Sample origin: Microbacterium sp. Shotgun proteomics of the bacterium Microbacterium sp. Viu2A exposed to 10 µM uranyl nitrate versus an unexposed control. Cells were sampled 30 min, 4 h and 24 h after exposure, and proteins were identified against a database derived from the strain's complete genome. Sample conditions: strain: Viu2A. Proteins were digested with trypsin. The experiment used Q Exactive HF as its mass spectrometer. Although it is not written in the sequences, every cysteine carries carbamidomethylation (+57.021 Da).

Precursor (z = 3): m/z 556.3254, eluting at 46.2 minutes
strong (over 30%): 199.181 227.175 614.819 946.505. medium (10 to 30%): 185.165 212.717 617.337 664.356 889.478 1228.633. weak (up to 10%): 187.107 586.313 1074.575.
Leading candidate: LLIVGPQGSGKGTQGVR
Conf.: 0.99
Not ruled out: none found
Mods: none
Calculated mass: 1665.9526 Da
Precursor mass error: +1.1 ppm
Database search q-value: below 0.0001
Order not fixed by the main ion series: S9-K11, G12-R17
Assigned peaks: 227.175: b2, 199.181: a2, 946.505: y10, 614.819: y13^2+, 664.356: y14^2+, 889.478: y9, 617.337: y6, 1228.633: y13, 1074.575: y11, 586.313: y12^2+